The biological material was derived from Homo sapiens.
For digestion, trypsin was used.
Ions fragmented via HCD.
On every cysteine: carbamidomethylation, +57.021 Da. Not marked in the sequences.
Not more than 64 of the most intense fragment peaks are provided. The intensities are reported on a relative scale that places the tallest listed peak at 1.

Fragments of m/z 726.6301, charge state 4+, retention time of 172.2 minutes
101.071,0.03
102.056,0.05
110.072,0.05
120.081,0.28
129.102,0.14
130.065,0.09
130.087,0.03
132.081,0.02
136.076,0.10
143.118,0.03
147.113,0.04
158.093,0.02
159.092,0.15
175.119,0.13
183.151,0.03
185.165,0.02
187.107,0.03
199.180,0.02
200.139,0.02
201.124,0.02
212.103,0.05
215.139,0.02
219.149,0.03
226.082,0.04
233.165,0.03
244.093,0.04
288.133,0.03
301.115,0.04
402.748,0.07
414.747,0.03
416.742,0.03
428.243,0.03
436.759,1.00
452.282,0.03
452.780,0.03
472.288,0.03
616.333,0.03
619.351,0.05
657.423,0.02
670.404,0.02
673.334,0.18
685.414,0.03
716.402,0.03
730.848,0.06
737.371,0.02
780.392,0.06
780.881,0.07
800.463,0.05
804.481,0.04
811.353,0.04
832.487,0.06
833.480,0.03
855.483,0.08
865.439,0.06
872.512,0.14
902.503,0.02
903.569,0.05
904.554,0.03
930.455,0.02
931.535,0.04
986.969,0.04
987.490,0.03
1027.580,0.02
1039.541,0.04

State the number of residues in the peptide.
It contains 24 residues.

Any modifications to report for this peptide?
Negative.

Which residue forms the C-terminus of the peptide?
R, arginine.

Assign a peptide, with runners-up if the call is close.
#1 RKLTWFVNEGLVDGWDDPRFPTVR (99%)

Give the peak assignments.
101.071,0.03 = ?
102.056,0.05 = immonium E
110.072,0.05 = ?
120.081,0.28 = immonium F
129.102,0.14 = ?
130.065,0.09 = ?
130.087,0.03 = ?
132.081,0.02 = ?
136.076,0.10 = ?
143.118,0.03 = ?
147.113,0.04 = ?
158.093,0.02 = y(1)-17
159.092,0.15 = immonium W
175.119,0.13 = y(1)
183.151,0.03 = ?
185.165,0.02 = ?
187.107,0.03 = ?
199.180,0.02 = ?
200.139,0.02 = ?
201.124,0.02 = internal-TV
212.103,0.05 = ?
215.139,0.02 = internal-LT
219.149,0.03 = ?
226.082,0.04 = internal-NE-18
233.165,0.03 = ?
244.093,0.04 = internal-NE
288.133,0.03 = internal-TW
301.115,0.04 = internal-NEG
402.748,0.07 = ?
414.747,0.03 = ?
416.742,0.03 = b(6)(2+)
428.243,0.03 = y(7)-17(2+)
436.759,1.00 = y(7)(2+)
452.282,0.03 = ?
452.780,0.03 = ?
472.288,0.03 = y(4)
616.333,0.03 = b(10)(2+)
619.351,0.05 = y(5)
657.423,0.02 = a(5)
670.404,0.02 = ?
673.334,0.18 = y(11)(2+)
685.414,0.03 = b(5)
716.402,0.03 = ?
730.848,0.06 = y(12)(2+)
737.371,0.02 = ?
780.392,0.06 = y(13)(2+)
780.881,0.07 = ?
800.463,0.05 = ?
804.481,0.04 = ?
811.353,0.04 = ?
832.487,0.06 = b(6)
833.480,0.03 = ?
855.483,0.08 = y(7)-17
865.439,0.06 = y(15)(2+)
872.512,0.14 = y(7)
902.503,0.02 = ?
903.569,0.05 = ?
904.554,0.03 = ?
930.455,0.02 = ?
931.535,0.04 = b(7)
986.969,0.04 = y(17)(2+)
987.490,0.03 = ?
1027.580,0.02 = b(8)-18
1039.541,0.04 = ?

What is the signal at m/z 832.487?
The ion at m/z 832.487 is b(6), corresponding to the first 6 residues (RKLTWF), charge 1+.

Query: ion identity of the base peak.
The peak at m/z 436.759 is y(7)(2+): the last 7 residues (PRFPTVR), charge 2+.